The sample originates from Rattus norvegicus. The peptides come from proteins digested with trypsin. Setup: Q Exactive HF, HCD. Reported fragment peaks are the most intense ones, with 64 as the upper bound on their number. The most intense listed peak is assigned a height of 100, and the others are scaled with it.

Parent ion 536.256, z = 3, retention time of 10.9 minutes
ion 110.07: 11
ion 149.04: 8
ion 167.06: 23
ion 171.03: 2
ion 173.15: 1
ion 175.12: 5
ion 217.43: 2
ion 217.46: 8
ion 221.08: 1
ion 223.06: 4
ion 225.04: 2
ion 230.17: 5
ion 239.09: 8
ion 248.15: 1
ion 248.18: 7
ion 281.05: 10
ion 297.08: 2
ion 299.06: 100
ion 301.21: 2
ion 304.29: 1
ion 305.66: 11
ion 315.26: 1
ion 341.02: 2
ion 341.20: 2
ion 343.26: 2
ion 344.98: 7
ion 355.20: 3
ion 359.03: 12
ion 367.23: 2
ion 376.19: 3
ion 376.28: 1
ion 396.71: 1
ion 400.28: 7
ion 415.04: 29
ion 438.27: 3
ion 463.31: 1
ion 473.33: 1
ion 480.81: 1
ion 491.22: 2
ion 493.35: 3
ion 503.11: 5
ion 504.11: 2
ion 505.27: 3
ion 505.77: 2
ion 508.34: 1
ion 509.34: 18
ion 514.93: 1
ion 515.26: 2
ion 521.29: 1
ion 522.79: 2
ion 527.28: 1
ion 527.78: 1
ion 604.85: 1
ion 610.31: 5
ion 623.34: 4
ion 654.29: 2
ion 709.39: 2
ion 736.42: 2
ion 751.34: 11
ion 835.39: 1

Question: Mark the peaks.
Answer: 110.07 (imm H), 175.12 (y1), 230.17 (tag ion), 305.66 (b3++), 355.20 (b4++), 367.23 (b1), 376.19 (y3), 491.22 (y4), 514.93 (precursor-CH4SO+++), 515.26 (precursor-CH4SO+++ isotope), 610.31 (b3), 654.29 (y5), 709.39 (b4), 751.34 (y6)

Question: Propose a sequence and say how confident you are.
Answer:
  (+229.16)-HQDVM(+15.99)PYDSNR: 99%